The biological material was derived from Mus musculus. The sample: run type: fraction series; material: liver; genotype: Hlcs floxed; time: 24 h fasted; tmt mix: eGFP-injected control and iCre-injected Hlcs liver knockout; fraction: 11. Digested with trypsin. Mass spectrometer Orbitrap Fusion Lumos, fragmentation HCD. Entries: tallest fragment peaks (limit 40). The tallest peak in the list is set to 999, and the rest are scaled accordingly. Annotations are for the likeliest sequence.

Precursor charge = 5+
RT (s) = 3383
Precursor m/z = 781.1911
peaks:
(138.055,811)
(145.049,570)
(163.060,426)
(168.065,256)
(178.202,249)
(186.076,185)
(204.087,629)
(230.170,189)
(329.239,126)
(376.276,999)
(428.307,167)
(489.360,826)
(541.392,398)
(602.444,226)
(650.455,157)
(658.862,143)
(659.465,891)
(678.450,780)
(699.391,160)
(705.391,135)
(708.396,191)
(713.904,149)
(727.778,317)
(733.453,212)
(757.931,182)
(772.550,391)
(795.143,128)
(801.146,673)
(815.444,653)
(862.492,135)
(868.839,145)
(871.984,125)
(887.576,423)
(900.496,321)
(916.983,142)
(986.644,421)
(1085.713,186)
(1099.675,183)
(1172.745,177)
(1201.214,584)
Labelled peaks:
376.276: y1 +K(tmt)
489.360: y2 +I
602.444: y3 +L
659.465: y4 +G
772.550: y5 +I
887.576: y6 +D
986.644: y7 +V
1085.713: y8 +V
1172.745: y9 +S
329.239: b1 +(tmt)-V
428.307: b2 +V
541.392: b3 +L
678.450: b4 +H
713.904: b11++
705.391: b11-NH3++
650.455: a4
138.055: HexNAc fragment
168.065: HexNAc-2H2O
186.076: HexNAc-H2O
204.087: HexNAc
733.453: Y0+++
801.146: Y1+++
868.839: Y2+++
1099.675: Y0++
1201.214: Y1++
230.170: tag ion
Match: (tmt)-VVLHPN(HexNAc2Hex8)HSVVDIGLIK(tmt) via the M+1 peak [0.90]
Mods: a TMT 6/10/11-plex tag on the N-terminus, an N-glycan of composition HexNAc2Hex8 on N6 and a TMT 6/10/11-plex tag on K16; Molecular formula: C160[13C]8H280N26[15N]2O75; Bonds covered: 13 of 15; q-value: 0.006; Protein: Haptoglobin (Hp, Q61646); Protein's organism: Mus musculus